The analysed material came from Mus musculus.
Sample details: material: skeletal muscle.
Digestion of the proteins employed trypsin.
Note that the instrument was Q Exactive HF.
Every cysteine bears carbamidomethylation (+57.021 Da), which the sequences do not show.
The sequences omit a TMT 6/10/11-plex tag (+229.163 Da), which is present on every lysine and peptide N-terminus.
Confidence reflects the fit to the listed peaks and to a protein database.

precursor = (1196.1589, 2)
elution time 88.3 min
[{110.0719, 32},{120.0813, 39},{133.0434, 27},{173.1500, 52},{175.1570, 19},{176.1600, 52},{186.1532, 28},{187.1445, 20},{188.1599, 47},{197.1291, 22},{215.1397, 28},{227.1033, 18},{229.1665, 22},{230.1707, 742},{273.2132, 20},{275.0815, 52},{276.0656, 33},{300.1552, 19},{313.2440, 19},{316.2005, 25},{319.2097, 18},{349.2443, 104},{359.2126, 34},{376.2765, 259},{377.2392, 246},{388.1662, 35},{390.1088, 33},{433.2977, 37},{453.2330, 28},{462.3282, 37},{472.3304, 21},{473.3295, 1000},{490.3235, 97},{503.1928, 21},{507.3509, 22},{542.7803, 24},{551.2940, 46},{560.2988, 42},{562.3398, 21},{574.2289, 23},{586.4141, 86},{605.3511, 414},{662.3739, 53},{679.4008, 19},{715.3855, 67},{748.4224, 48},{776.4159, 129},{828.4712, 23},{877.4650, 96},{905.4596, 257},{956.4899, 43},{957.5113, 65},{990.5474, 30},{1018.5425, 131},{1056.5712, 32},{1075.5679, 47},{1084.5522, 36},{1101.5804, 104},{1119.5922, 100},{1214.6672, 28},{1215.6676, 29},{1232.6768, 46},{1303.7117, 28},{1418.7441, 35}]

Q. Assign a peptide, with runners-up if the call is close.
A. FLDGNELTLADCNLLPK (99%)

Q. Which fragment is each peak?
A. 120.0813 (imm F) | 133.0434 (imm C(cam)) | 187.1445 (internal LT-CO) | 197.1291 (internal LT-H2O) | 215.1397 (internal LT) | 230.1707 (whole tag) | 275.0815 (internal CN) | 276.0656 (internal DC) | 300.1552 (internal LAD) | 349.2443 (a1) | 376.2765 (y1) | 377.2392 (b1) | 388.1662 (internal CNL) | 390.1088 (internal DCN) | 462.3282 (a2) | 473.3295 (y2) | 490.3235 (b2) | 503.1928 (internal DCNL) | 586.4141 (y3) | 605.3511 (b3) | 662.3739 (b4) | 748.4224 (a5) | 776.4159 (b5) | 877.4650 (a6) | 905.4596 (b6) | 990.5474 (a7) | 1018.5425 (b7) | 1101.5804 (b8-H2O) | 1119.5922 (b8) | 1214.6672 (b9-H2O) | 1215.6676 (b9-H2O isotope) | 1232.6768 (b9) | 1303.7117 (b10) | 1418.7441 (b11)

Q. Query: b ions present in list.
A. b1, b2, b3, b4, b5, b6, b7, b8, b9, b10 and b11.

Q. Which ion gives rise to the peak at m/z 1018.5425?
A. m/z 1018.5425, ion b7, the first 7 residues (FLDGNEL), charge 1+.

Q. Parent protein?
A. Chloride intracellular channel protein 1 (Clic1, Q9Z1Q5), residues 167 to 183.